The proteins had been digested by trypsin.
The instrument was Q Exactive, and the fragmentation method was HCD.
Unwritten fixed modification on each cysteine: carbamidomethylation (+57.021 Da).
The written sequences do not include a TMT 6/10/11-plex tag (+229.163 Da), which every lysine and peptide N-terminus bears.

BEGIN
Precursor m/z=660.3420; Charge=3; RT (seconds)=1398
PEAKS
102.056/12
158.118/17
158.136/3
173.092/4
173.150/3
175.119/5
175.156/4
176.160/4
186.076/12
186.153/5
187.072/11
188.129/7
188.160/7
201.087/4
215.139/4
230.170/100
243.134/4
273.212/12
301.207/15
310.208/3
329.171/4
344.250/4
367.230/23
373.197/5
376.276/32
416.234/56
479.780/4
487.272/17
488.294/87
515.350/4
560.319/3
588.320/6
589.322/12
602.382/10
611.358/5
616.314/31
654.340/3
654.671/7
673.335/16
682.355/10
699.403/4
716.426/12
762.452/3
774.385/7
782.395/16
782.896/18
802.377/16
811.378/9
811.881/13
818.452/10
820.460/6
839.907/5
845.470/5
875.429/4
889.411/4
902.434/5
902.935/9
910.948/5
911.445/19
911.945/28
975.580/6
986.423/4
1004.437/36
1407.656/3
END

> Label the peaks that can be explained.
y1 = 376.276, y3++ = 310.208, y4++ = 367.230, y6 = 975.580, y6++ = 488.294, y8++ = 589.322, y10++ = 682.355, y12++ = 782.395, y13++ = 839.907, b1 = 301.207, b2 = 416.234, b3 = 487.272, b4 = 616.314, b5 = 673.335, b6 = 802.377, b7 = 889.411, b8 = 1004.437, y2-NH3 = 515.350, y3-NH3 = 602.382, y4-NH3 = 716.426, y5-NH3 = 845.470, y6-NH3++ = 479.780, b8-H2O = 986.423, a1 = 273.212, a4 = 588.320, a6 = 774.385, precursor-H2O+++ = 654.340, precursor-NH3+++ = 654.671, internal AE-CO = 173.092, internal DA = 187.072, internal AE = 201.087, internal LE-CO = 215.139, internal LE = 243.134, E immonium = 102.056, tag ion = 230.170, y12++ iso1 = 782.896

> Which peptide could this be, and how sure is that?
* ADAEGESDLENSRK (0.99)